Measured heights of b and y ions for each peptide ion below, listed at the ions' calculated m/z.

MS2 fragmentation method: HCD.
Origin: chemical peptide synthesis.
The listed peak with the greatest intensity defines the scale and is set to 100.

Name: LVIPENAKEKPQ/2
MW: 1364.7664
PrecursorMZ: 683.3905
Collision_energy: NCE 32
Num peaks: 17
147.076 6 y1
213.160 56 b2
244.129 22 y2
326.244 3 b3
372.224 6 y3
407.725 5 y7²⁺
472.246 5 y8²⁺
501.267 5 y4
520.772 100 y9²⁺
577.314 23 y10²⁺
629.362 6 y5
700.399 6 y6
814.442 9 y7
943.484 6 y8
1040.537 59 y9
1122.652 2 b10
1153.621 5 y10

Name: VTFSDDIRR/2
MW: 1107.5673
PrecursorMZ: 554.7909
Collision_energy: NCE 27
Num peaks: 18
175.119 55 y1
201.123 74 b2
280.169 51 y4²⁺
331.220 3 y2
337.683 4 y5²⁺
348.192 4 b3
381.199 10 y6²⁺
435.224 5 b4
444.304 57 y3
454.733 100 y7²⁺
505.257 78 y8²⁺
550.251 18 b5
559.331 37 y4
665.278 18 b6
674.358 7 y5
761.390 15 y6
934.463 29 b8
1009.506 3 y8

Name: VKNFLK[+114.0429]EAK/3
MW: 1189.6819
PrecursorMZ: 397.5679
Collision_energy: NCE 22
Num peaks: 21
147.113 14 y1
218.150 35 y2
228.171 12 b2
295.169 13 y4²⁺
301.687 7 b5²⁺
342.214 5 b3
347.193 29 y3
351.711 10 y5²⁺
422.756 8 b6²⁺
425.245 8 y6²⁺
482.267 20 y7²⁺
487.277 7 b7²⁺
489.282 33 b4
522.795 3 b8²⁺
546.314 99 y8²⁺
589.330 100 y4
602.366 13 b5
702.414 14 y5
844.504 2 b6
849.483 11 y6
963.526 4 y7

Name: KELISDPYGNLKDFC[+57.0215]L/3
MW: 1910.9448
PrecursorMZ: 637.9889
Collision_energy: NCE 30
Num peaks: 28
132.102 48 y1
258.145 7 b2
292.133 25 y2
343.690 2 b6²⁺
371.229 11 b3
392.216 21 b7²⁺
439.201 2 y3
484.313 19 b4
502.258 4 b9²⁺
559.280 3 b10²⁺
571.345 9 b5
613.797 13 y10²⁺
615.822 3 b11²⁺
682.323 29 y5
686.372 100 b6
737.383 25 b13²⁺
771.369 2 y13²⁺
783.425 27 b7
795.407 13 y6
810.917 23 b14²⁺
890.932 11 b15²⁺
909.450 10 y7
946.488 12 b8
966.471 33 y8
1003.509 7 b9
1117.552 9 b10
1129.535 4 y9
1230.636 6 b11

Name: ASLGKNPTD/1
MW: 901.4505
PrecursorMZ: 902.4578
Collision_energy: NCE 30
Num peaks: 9
329.182 12 b4
332.145 18 y3
446.188 13 y4
457.277 24 b5
571.320 100 b6
574.283 5 y5
631.305 6 y6
744.389 5 y7
769.420 5 b8